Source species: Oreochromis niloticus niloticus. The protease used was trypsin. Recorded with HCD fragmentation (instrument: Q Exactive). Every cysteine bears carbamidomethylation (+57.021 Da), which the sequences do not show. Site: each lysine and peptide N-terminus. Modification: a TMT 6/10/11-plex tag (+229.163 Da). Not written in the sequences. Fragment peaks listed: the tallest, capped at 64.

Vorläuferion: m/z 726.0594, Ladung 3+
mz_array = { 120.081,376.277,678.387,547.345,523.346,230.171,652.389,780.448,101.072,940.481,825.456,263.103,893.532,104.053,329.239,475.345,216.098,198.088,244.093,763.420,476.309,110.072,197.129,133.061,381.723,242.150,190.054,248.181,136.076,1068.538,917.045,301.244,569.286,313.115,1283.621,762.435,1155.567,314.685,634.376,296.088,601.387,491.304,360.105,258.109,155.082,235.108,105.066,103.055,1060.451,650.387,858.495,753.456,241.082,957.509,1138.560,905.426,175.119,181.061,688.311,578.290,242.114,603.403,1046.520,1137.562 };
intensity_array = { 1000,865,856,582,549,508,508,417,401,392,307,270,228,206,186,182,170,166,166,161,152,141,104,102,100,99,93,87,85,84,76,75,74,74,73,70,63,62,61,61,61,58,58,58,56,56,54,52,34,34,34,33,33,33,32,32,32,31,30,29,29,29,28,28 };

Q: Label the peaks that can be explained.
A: y1 +K 376.277 | y2 +F 523.346 | y3 +E 652.389 | y4 +Q 780.448 | y5 +I 893.532 | b1 +V 329.239 | b2 +F 476.309 | b3 +A 547.345 | b4 +M 678.387 | b5 +F 825.456 | b6 +D 940.481 | b7 +Q 1068.538 | b8 +S 1155.567 | b9 +Q 1283.621 | y3-H2O 634.376 | y4-H2O 762.435 | y4-NH3 763.420 | y4-H2O++ 381.723 | b8-H2O 1137.562 | a1 301.244 | a4 650.387 | int. QS-H2O 198.088 | int. QS 216.098 | int. FD-CO 235.108 | int. QI 242.150 | int. DQ 244.093 | int. QE 258.109 | int. FD 263.103 | imm(Q) 101.072 | imm(M) 104.053 | imm(F) 120.081 | cleaved tag 230.171 | b8-H2O isotope 1138.560

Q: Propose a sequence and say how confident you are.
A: VFAMFDQSQIQEFK (0.99)

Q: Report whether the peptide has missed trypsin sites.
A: Missed cleavages: none.